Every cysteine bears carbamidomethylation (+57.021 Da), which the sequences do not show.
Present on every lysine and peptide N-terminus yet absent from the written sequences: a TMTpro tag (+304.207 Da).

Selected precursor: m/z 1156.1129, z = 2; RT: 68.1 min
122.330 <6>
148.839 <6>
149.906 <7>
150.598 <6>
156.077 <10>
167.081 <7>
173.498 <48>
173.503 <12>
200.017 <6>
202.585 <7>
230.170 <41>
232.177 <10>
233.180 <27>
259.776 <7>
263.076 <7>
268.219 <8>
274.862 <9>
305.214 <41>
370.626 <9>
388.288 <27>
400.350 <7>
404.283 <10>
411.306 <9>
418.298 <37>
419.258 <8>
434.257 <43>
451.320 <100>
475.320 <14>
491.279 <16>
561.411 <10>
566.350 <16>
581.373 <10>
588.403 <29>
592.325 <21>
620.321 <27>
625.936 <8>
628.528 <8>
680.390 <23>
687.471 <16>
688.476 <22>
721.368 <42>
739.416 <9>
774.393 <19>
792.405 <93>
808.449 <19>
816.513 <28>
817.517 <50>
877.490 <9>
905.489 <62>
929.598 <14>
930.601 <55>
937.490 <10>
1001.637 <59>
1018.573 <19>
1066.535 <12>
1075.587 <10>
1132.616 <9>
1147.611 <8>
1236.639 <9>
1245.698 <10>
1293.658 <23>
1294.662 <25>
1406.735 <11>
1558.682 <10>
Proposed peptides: {"EGETAILGGIEEQNDK": 0.99}
PTMs: only the fixed ones
Theoretical neutral mass: 2310.2200 Da
Backbone bonds with an ion: 15 of 15
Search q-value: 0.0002
Residues the ladder does not order: none
What each peak is: {"305.21": "whole tag", "434.26": "b1", "451.32": "y1", "491.28": "b2", "566.35": "y2", "592.33": "a3", "620.32": "b3", "680.39": "y3", "721.37": "b4", "774.39": "b5-H2O", "792.41": "b5", "808.45": "y4", "877.49": "a6", "905.49": "b6", "937.49": "y5", "1018.57": "b7", "1066.54": "y6", "1075.59": "b8", "1132.62": "b9", "1147.61": "prec-NH3 2+", "1236.64": "y8", "1245.70": "b10", "1293.66": "y9", "1294.66": "y9 iso1", "1406.74": "y10"}

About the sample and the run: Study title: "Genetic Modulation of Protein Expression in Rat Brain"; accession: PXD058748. Derived from Rattus norvegicus. Conditions of this sample: material: whole brain. Protease: trypsin. Acquisition details: instrument Orbitrap Fusion, fragmentation HCD.